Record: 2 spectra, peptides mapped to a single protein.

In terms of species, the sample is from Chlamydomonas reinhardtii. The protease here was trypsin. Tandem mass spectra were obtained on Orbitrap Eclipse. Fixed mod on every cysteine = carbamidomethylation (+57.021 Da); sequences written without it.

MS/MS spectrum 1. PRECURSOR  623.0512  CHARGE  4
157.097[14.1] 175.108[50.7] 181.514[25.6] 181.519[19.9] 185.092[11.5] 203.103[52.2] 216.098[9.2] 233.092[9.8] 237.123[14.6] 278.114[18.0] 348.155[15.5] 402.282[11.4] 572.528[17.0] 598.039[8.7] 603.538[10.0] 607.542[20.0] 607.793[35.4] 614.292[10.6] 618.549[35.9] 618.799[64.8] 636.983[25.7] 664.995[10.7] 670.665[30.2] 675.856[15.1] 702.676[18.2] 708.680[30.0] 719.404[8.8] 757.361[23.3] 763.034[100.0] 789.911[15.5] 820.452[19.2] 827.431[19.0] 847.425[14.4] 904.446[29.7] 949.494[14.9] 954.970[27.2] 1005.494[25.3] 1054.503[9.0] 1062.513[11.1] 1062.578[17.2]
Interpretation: TTYNTTNDEVCKLETTTDKVR
Estimated confidence: 99%
Ion assignments:
* 175.108 = a2
* 185.092 = b2-H2O
* 203.103 = b2
* 216.098 = int(NT)
* 278.114 = int(YN)
* 348.155 = b3-H2O
* 402.282 = y3
* 572.528 = y19++++
* 618.549 = precursor-H2O++++
* 618.799 = precursor-NH3++++
* 636.983 = y16+++
* 670.665 = y17+++
* 675.856 = y11++
* 708.680 = y18+++
* 719.404 = y6
* 763.034 = y19+++
* 789.911 = y13++
* 820.452 = y7
* 847.425 = y14++
* 904.446 = y15++
* 949.494 = y8
* 954.970 = y16++
* 1005.494 = y17++
* 1062.513 = y18++
* 1062.578 = y9

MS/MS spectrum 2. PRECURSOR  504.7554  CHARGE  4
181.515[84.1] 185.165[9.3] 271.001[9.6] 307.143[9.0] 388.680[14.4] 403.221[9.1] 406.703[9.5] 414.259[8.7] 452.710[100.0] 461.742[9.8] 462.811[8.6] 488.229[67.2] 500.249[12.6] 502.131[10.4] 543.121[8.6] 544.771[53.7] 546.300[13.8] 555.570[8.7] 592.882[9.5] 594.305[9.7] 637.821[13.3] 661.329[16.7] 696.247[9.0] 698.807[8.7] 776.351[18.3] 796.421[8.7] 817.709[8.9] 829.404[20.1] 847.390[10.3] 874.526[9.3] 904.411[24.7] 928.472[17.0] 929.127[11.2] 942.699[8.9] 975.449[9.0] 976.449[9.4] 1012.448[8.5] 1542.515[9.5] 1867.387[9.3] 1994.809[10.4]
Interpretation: AKGQDLESVLAGADDDQKR
Estimated confidence: 99%
Ion assignments:
* 388.680 = y6++
* 452.710 = y8++
* 488.229 = y9++
* 500.249 = b5
* 544.771 = y10++
* 546.300 = y4
* 594.305 = y11++
* 637.821 = y12++
* 661.329 = y5
* 776.351 = y6
* 829.404 = b8
* 847.390 = y7
* 904.411 = y8
* 928.472 = b9
* 975.449 = y9
* 976.449 = y9 isotope

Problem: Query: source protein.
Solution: Flagellar associated protein (CHLRE_16g654150v5, A0A2K3CT22).

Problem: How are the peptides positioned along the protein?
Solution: TTYNTTNDEVCKLETTTDKVR (295-315), AKGQDLESVLAGADDDQKR (337-355).

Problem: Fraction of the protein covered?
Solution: 40/699 residues (6%).